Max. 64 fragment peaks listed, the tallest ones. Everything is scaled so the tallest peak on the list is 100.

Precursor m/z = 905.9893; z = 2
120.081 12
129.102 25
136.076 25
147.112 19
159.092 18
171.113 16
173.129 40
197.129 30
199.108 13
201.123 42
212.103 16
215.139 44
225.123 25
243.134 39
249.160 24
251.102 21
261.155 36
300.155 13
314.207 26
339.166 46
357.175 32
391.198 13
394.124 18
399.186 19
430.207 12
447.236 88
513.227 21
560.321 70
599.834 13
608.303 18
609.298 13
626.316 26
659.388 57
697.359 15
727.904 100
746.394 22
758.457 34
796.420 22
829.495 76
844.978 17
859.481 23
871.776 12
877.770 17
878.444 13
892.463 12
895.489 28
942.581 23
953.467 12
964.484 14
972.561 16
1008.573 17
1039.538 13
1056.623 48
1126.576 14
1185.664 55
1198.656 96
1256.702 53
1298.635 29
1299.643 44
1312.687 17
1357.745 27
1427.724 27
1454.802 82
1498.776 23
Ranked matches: {"ELNPTAENIAVVIWNK": "99%"}
Mods: none | Calculated mass: 1809.9625 Da | Precursor error: +0.9 ppm | Bonds covered: 14 of 15 | Precursor neutral mass: 1809.964 Da
Identified fragments:
120.081 12 "none"
129.102 25 "y1-H2O+"
136.076 25 "none"
147.112 19 "y1+"
159.092 18 "W immonium"
171.113 16 "AV internal"
173.129 40 "none"
197.129 30 "none"
199.108 13 "PT internal"
201.123 42 "none"
212.103 16 "NP internal"
215.139 44 "a2+"
225.123 25 "b2-H2O+"
243.134 39 "b2+"
249.160 24 "none"
251.102 21 "none"
261.155 36 "y2+"
300.155 13 "none"
314.207 26 "none"
339.166 46 "b3-H2O+"
357.175 32 "b3+"
391.198 13 "none"
394.124 18 "none"
399.186 19 "PTAE internal"
430.207 12 "y3-NH3+"
447.236 88 "y3+"
513.227 21 "PTAEN internal"
560.321 70 "y4+"
599.834 13 "none"
608.303 18 "b6-H2O+"
609.298 13 "none"
626.316 26 "b6+"
659.388 57 "y5+"
697.359 15 "none"
727.904 100 "y13++"
746.394 22 "none"
758.457 34 "y6+"
796.420 22 "none"
829.495 76 "y7+"
844.978 17 "none"
859.481 23 "none"
871.776 12 "none"
877.770 17 "none"
878.444 13 "none"
892.463 12 "none"
895.489 28 "none"
942.581 23 "y8+"
953.467 12 "none"
964.484 14 "none"
972.561 16 "none"
1008.573 17 "none"
1039.538 13 "none"
1056.623 48 "y9+"
1126.576 14 "none"
1185.664 55 "y10+"
1198.656 96 "none"
1256.702 53 "y11+"
1298.635 29 "none"
1299.643 44 "none"
1312.687 17 "none"
1357.745 27 "y12+"
1427.724 27 "none"
1454.802 82 "y13+"
1498.776 23 "none"

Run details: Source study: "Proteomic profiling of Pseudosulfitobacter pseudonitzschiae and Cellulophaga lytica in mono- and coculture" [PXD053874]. The study's record names Cellulophaga lytica and Pseudosulfitobacter pseudonitzschiae. Sample conditions: material: cells from agar colonies; medium: RMAR agar (1.2% agar). Protein digestion was performed with trypsin. Instrument used: Orbitrap Exploris 480. Fragmentation used: HCD.